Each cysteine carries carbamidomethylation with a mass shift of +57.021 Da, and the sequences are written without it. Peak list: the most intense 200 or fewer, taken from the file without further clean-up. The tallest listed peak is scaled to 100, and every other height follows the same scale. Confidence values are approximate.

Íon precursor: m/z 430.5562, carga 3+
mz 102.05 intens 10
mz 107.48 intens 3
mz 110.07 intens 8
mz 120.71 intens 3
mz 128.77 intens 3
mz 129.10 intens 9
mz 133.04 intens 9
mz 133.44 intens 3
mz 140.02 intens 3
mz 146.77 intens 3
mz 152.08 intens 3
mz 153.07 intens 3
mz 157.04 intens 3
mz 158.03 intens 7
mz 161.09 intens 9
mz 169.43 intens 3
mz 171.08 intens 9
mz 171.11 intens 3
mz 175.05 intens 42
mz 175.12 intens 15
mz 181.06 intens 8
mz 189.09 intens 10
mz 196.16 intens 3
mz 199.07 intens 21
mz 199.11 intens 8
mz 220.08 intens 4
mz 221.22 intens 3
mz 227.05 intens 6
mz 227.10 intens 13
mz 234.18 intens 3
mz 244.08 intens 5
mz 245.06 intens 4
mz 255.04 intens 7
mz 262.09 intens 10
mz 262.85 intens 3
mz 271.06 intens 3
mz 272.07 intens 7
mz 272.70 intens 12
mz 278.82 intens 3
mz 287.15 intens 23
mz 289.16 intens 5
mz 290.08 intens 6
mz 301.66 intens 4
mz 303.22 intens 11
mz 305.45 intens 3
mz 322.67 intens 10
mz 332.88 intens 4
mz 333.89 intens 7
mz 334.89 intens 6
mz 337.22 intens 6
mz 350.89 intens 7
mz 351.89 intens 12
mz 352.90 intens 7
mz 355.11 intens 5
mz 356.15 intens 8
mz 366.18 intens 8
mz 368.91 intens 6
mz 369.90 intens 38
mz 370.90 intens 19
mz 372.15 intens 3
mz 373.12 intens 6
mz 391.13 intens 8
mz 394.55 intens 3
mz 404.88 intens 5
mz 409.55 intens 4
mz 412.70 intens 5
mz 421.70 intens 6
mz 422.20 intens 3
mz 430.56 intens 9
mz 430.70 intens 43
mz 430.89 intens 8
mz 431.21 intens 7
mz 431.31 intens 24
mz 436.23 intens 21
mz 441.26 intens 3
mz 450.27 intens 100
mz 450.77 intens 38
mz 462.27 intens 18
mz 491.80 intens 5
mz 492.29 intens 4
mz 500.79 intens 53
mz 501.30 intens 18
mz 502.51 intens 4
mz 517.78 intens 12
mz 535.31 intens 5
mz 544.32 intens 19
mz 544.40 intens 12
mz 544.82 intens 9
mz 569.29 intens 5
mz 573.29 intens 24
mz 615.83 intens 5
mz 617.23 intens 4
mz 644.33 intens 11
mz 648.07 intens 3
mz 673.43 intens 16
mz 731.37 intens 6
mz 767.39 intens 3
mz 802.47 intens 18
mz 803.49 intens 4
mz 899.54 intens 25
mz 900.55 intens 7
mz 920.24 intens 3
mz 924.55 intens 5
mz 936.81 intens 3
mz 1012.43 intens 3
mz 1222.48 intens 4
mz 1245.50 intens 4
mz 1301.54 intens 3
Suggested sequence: [Acetyl]-CSTPEEIKKR
Confidence: 99%
Calculated monoisotopic mass: 1288.6445 Da; Source protein: Destrin (DSTN, P60981); Protein positions: 23-32; Species: Homo sapiens; Precursor neutral mass: 1288.647 Da; Order not shown by the fragments: I7-K8
Interpreted peaks: 175.12 y1, 303.22 y2, 544.40 y4, 272.70 y4++, 673.43 y5, 337.22 y5++, 802.47 y6, 899.54 y7, 450.27 y7++, 500.79 y8++, 544.32 y9++, 290.08 b2, 391.13 b3, 617.23 b5, 441.26 y7-H2O++, 535.31 y9-H2O++, 272.07 b2-H2O, 373.12 b3-H2O, 175.05 a1, 262.09 a2, 430.56 prec+++, 161.09 int(ST-CO), 171.08 int(ST-H2O), 171.11 int(TP-CO), 189.09 int(ST), 199.11 int(TP), 227.10 int(PE), 356.15 int(PEE), 102.05 imm E, 133.04 imm C(cam), 430.89 prec+++ isotope, 450.77 y7++ isotope, 501.30 y8++ isotope, 544.82 y9++ isotope, 900.55 y7 isotope

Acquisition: Origin (species): Homo sapiens. Protein digestion was performed with trypsin. Fragmentation technique: HCD.